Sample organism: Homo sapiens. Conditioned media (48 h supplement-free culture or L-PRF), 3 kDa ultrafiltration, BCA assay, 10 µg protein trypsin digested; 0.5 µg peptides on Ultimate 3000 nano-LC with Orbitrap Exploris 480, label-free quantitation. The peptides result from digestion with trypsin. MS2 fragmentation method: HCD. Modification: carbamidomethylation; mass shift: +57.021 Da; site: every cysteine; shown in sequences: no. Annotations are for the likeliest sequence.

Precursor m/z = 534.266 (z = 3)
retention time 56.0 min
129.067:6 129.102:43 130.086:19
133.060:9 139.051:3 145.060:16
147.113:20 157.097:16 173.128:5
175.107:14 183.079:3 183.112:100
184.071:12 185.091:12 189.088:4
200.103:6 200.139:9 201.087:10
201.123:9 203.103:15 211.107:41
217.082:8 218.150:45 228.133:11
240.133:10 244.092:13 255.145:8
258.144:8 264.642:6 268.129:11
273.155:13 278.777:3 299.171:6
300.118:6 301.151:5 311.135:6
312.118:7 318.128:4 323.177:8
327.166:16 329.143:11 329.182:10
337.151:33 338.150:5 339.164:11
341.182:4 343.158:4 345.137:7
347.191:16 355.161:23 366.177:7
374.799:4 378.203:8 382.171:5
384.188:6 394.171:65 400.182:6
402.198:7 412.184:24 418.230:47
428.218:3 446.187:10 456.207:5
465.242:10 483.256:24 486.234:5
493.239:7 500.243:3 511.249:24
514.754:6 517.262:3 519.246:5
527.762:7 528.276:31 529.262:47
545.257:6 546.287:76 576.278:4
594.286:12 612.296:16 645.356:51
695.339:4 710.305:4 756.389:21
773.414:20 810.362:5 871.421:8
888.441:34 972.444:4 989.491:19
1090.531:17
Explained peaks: 129.10 [y1-H2O], 130.09 [y1-NH3], 145.06 [int GS], 147.11 [y1], 157.10 [int VG], 175.11 [int TT-CO], 183.11 [a2], 185.09 [int TT-H2O], 189.09 [int TD-CO], 200.10 [int QA], 200.14 [y2-H2O], 201.09 [int AE], 201.12 [y2-NH3], 203.10 [int TT], 211.11 [b2], 217.08 [int TD], 218.15 [y2], 228.13 [int QV], 240.13 [a3], 244.09 [int DQ], 258.14 [int GVT], 264.64 [y5-H2O(2+)], 268.13 [b3], 299.17 [int VQA], 300.12 [int TTD-H2O], 301.15 [int VGSG], 311.14 [int QAE-H2O], 318.13 [int TTD], 323.18 [y6(2+)], 327.17 [a4], 329.14 [int QAE], 329.18 [y3-H2O], 337.15 [b4-H2O], 343.16 [int DQV], 345.14 [int TDQ], 347.19 [y3], 355.16 [b4], 378.20 [y7-H2O(2+)], 384.19 [a5], 394.17 [b5-H2O], 400.18 [int QAEA], 412.18 [b5], 418.23 [y4], 446.19 [int TTDQ], 483.26 [a6], 493.24 [b6-H2O], 511.25 [b6], 528.28 [y5-H2O], 529.26 [y5-NH3], 546.29 [y5], 594.29 [b7-H2O], 612.30 [b7], 645.36 [y6], 695.34 [b8-H2O], 756.39 [y7-NH3], 773.41 [y7], 810.36 [b9-H2O], 871.42 [y8-NH3], 888.44 [y8], 989.49 [y9], 1090.53 [y10]
Putative peptide: [Gln->pyro-Glu]-QVGSGVTTDQVQAEAK (99%)
Molecular formula: C66H109N19O27
Calculated mass: 1599.7740 Da
Explained intensity: 87%
Bonds covered: 14 of 15
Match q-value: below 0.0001
Neutral mass: 1599.776 Da
Residues the ladder does not order: Q1-V2